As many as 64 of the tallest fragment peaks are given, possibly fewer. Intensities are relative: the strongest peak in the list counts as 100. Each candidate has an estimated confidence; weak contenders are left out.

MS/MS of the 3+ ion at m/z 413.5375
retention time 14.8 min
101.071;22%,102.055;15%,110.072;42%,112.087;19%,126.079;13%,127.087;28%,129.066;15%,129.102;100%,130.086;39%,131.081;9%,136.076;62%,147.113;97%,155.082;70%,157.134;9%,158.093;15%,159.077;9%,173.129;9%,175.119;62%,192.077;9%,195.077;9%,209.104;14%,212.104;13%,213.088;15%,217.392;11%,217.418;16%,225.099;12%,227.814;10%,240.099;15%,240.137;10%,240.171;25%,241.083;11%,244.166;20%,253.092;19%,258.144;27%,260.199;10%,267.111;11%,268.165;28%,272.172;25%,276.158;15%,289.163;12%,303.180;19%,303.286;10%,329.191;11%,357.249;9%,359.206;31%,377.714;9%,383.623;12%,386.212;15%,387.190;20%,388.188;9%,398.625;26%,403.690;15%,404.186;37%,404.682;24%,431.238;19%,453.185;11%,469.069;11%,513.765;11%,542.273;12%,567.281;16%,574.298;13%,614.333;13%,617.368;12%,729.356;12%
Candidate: NSHNLNQQQR (high, 90%)
Modified residues: none
Elemental formula: C48H79N21O18
Precursor mass error: -0.4 ppm
Share of listed intensity explained: 16%
Measured neutral mass: 1237.591 Da
Peak identities:
101.071;22% <imm(Q)>,102.055;15% <?>,110.072;42% <imm(H)>,112.087;19% <imm(R-NH3)>,126.079;13% <?>,127.087;28% <?>,129.066;15% <?>,129.102;100% <?>,130.086;39% <?>,131.081;9% <?>,136.076;62% <?>,147.113;97% <?>,155.082;70% <?>,157.134;9% <?>,158.093;15% <y(1)-NH3+>,159.077;9% <?>,173.129;9% <?>,175.119;62% <y(1)+>,192.077;9% <?>,195.077;9% <?>,209.104;14% <?>,212.104;13% <?>,213.088;15% <?>,217.392;11% <?>,217.418;16% <?>,225.099;12% <?>,227.814;10% <?>,240.099;15% <?>,240.137;10% <?>,240.171;25% <?>,241.083;11% <?>,244.166;20% <?>,253.092;19% <?>,258.144;27% <?>,260.199;10% <?>,267.111;11% <?>,268.165;28% <?>,272.172;25% <?>,276.158;15% <?>,289.163;12% <?>,303.180;19% <y(2)+>,303.286;10% <?>,329.191;11% <?>,357.249;9% <?>,359.206;31% <?>,377.714;9% <?>,383.623;12% <?>,386.212;15% <?>,387.190;20% <?>,388.188;9% <?>,398.625;26% <?>,403.690;15% <?>,404.186;37% <?>,404.682;24% <?>,431.238;19% <y(3)+>,453.185;11% <b(4)+>,469.069;11% <?>,513.765;11% <?>,542.273;12% <y(4)-NH3+>,567.281;16% <?>,574.298;13% <?>,614.333;13% <?>,617.368;12% <?>,729.356;12% <?>

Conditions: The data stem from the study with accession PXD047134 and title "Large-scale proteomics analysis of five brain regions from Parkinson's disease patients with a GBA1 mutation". The sample was obtained from Homo sapiens. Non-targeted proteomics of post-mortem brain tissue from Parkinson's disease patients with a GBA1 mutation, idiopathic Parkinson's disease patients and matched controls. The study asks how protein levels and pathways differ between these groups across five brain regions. Conditions of this sample: material: brain tissue; clinical group: idiopathic Parkinson's disease. The proteins underwent trypsin digestion. Acquisition details: instrument Q Exactive HF, fragmentation HCD.